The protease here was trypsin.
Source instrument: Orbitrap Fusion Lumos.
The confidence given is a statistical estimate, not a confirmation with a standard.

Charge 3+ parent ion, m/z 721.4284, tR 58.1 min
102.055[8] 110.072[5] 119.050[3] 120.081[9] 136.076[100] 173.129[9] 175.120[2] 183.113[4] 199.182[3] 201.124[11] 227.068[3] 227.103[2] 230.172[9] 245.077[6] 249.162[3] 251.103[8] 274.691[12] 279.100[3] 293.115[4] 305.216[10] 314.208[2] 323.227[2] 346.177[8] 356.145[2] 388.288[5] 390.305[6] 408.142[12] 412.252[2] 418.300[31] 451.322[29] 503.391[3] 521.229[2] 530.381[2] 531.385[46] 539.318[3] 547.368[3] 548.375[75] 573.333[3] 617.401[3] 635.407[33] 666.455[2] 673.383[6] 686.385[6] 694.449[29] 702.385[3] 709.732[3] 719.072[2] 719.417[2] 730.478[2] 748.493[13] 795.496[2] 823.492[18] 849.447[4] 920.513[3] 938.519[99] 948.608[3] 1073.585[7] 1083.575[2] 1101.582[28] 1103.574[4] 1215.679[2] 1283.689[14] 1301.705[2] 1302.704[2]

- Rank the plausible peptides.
  [TMTpro]-IIYEDYISILSPK[TMTpro] 0.99

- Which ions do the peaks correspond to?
  102.06 -> immonium E, 136.08 -> immonium Y, 173.13 -> internal-IS-CO, 183.11 -> internal-IS-H2O, 201.12 -> internal-IS, 227.07 -> internal-ED-H2O, 245.08 -> internal-ED, 251.10 -> internal-DY-CO, 274.69 -> y2++, 279.10 -> internal-DY, 293.12 -> internal-YE, 305.22 -> cleaved tag, 314.21 -> internal-ISI, 390.31 -> a1, 408.14 -> internal-YED, 418.30 -> b1, 451.32 -> y1, 503.39 -> a2, 521.23 -> internal-IYED, 531.39 -> b2, 548.38 -> y2, 617.40 -> y3-H2O, 635.41 -> y3, 666.46 -> a3, 694.45 -> b3, 730.48 -> y4-H2O, 748.49 -> y4, 795.50 -> a4, 823.49 -> b4, 920.51 -> b5-H2O, 938.52 -> b5, 948.61 -> y6, 1073.59 -> a6, 1083.58 -> b6-H2O, 1101.58 -> b6, 1283.69 -> b8-H2O, 1301.71 -> b8, 1302.70 -> b8 isotope

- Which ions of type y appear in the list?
  y1, y2, y3, y4 and y6.

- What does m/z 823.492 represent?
  m/z: 823.492 | Ion: b4 | Description: the first 4 residues (IIYE), charge 1+

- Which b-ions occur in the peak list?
  b1, b2, b3, b4, b5, b6 and b8.

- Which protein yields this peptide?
  Regulator of G-protein signaling 20 (Rgs20, Q9QZB1), residues 164 to 176.